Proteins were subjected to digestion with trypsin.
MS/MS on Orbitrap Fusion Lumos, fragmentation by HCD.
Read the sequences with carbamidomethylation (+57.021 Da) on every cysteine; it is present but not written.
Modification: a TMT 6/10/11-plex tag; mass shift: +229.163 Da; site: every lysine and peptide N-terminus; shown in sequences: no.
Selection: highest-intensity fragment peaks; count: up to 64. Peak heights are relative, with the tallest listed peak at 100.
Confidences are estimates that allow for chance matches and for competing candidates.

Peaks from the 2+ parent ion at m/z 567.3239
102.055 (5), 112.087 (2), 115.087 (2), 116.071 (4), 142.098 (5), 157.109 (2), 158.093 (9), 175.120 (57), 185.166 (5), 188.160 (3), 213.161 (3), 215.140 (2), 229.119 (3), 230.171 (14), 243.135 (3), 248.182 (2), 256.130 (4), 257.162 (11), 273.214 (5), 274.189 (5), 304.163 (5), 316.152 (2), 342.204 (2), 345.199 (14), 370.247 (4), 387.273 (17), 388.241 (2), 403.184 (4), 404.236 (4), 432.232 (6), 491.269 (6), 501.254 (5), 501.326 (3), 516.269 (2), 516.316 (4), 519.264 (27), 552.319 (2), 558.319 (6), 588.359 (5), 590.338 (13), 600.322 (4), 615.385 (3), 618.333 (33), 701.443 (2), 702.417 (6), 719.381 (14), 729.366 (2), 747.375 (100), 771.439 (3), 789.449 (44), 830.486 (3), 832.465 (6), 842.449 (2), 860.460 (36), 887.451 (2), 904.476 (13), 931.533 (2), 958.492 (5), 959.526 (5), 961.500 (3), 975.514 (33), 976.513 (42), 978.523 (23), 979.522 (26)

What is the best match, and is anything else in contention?
DSSVELVR [near certain, 99%]

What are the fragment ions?
102.055 immonium E | 112.087 immonium R-17 | 157.109 y1-18 | 158.093 y1-17 | 175.120 y1 | 185.166 int LV-28 | 213.161 int LV | 215.140 int EL-28 | 229.119 int VE | 230.171 whole tag | 243.135 int EL | 257.162 y2-17 | 274.189 y2 | 316.152 int SVE | 342.204 int VEL | 345.199 b1 | 370.247 y3-17 | 387.273 y3 | 403.184 int SSVE | 404.236 a2 | 432.232 b2 | 491.269 a3 | 501.254 b3-18 | 516.316 y4 | 519.264 b3 | 558.319 prec-18^2 | 590.338 a4 | 600.322 b4-18 | 615.385 y5 | 618.333 b4 | 702.417 y6 | 719.381 a5 | 729.366 b5-18 | 747.375 b5 | 771.439 y7-18 | 789.449 y7 | 832.465 a6 | 842.449 b6-18 | 860.460 b6 | 931.533 a7 | 959.526 b7